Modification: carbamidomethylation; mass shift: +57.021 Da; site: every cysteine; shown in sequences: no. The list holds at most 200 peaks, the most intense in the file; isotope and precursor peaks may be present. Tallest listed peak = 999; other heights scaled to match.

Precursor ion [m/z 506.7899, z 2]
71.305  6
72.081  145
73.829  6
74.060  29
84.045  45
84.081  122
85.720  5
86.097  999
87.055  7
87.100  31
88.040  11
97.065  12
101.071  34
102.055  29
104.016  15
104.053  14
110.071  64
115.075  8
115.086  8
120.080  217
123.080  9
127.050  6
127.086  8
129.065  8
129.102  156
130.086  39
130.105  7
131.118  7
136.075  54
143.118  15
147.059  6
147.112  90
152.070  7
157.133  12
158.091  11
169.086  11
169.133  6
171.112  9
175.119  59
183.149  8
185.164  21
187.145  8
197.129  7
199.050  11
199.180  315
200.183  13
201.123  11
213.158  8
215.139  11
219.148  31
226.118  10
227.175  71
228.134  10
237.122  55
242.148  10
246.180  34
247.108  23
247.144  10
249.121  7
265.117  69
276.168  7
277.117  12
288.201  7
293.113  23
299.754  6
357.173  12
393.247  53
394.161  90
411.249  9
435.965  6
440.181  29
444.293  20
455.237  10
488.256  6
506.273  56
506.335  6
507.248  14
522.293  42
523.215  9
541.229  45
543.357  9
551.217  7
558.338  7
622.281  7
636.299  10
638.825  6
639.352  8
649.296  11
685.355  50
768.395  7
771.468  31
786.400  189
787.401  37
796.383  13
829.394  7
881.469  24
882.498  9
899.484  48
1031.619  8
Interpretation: LLTYEFVK
Estimated probability: 0.99
Modified residues: none
Molecular formula: C50H77N9O13
Calculated mass: 1011.5641 Da
Precursor mass error: +1.1 ppm
Matched intensity: 81%
Cleavages seen: 7 of 7
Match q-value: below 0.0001
From protein: Melanoma-associated antigen D1 (Maged1, Q9QYH6)
Residues: 603-610
Protein's organism: Mus musculus
Neutral mass: 1011.565 Da
Order not fixed by the main ion series: none
Annotation: 147.112 -> y1 +K, 246.180 -> y2 +V, 393.247 -> y3 +F, 522.293 -> y4 +E, 685.355 -> y5 +Y, 786.400 -> y6 +T, 899.484 -> y7 +L, 227.175 -> b2 +LL, 129.102 -> y1-H2O, 130.086 -> y1-NH3, 768.395 -> y6-H2O, 881.469 -> y7-H2O, 199.180 -> a2, 187.145 -> internal LT-CO, 197.129 -> internal LT-H2O, 215.139 -> internal LT, 219.148 -> internal FV-CO, 237.122 -> internal TY-CO, 247.108 -> internal TY-H2O, 247.144 -> internal FV, 249.121 -> internal EF-CO, 265.117 -> internal TY, 277.117 -> internal EF, 293.113 -> internal YE, 394.161 -> internal TYE, 440.181 -> internal YEF, 541.229 -> internal TYEF, 72.081 -> immonium V, 74.060 -> immonium T, 84.045 -> immonium E-H2O, 84.081 -> immonium K-NH3, 86.097 -> immonium L/I, 102.055 -> immonium E, 120.080 -> immonium F, 136.075 -> immonium Y, 87.100 -> immonium L/I 13C, 130.105 -> y1-H2O 13C, 200.183 -> a2 13C, 787.401 -> y6 13C
Probable second peptide in the scan: IQDIVGVLR [z=2] - 175.119 -> y1, 242.148 -> b2, 288.201 -> y2, 357.173 -> b3, 444.293 -> y4, 543.357 -> y5, 771.468 -> y7

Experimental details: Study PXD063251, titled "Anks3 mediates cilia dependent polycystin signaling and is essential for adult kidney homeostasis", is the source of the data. Source species: Mus musculus. Recorded for this sample: strain: Pkd1 flox/flox; Pax8rtTA; TetOCre; material: primary kidney cell culture; extract: anti-Anks3 immunoprecipitate, 75 kDa gel band. enzyme=trypsin. Run on Q Exactive Plus.